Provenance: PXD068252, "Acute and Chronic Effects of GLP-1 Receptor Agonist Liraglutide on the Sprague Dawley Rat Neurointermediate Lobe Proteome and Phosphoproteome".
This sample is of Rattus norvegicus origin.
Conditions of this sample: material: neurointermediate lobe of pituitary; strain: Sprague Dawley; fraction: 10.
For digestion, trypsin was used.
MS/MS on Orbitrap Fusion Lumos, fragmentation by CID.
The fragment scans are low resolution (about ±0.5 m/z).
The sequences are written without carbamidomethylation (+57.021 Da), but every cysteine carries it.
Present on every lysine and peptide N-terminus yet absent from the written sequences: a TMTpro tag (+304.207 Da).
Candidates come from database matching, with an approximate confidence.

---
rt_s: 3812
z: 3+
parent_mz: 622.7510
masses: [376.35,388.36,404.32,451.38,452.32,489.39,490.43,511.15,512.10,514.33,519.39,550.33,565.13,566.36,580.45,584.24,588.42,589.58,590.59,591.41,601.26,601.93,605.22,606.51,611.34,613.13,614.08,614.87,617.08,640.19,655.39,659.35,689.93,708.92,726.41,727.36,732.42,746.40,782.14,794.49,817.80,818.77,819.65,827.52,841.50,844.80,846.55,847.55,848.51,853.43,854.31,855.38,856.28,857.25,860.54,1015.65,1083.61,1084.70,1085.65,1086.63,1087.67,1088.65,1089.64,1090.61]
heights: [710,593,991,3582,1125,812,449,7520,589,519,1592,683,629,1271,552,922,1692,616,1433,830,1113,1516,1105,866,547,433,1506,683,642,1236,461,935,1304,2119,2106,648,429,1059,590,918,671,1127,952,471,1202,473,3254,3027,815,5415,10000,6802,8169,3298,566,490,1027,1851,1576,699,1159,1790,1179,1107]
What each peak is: 451.38 [y1 +K], 550.33 [y2 +V], 846.55 [y5 +PQA], 640.19 [y6++ +K], 689.93 [y7++ +V], 746.40 [y8++ +L], 376.35 [b1 +A], 489.39 [b2 +L], 588.42 [b3 +V], 511.15 [b4++ +K], 659.35 [b7++ +PQA], 708.92 [b8++ +V], 452.32 [y1 isotope], 589.58 [b3 isotope]
Peptide: ALVKPQAVK 0.98
Modifications: only the fixed ones; Molecular formula: C68[13C]21H155N15[15N]6O20; Calculated mass: 1865.2284 Da; Share of listed intensity explained: 26%; Cleavages seen: 6 of 8; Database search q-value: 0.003; Observed mass: 1865.231 Da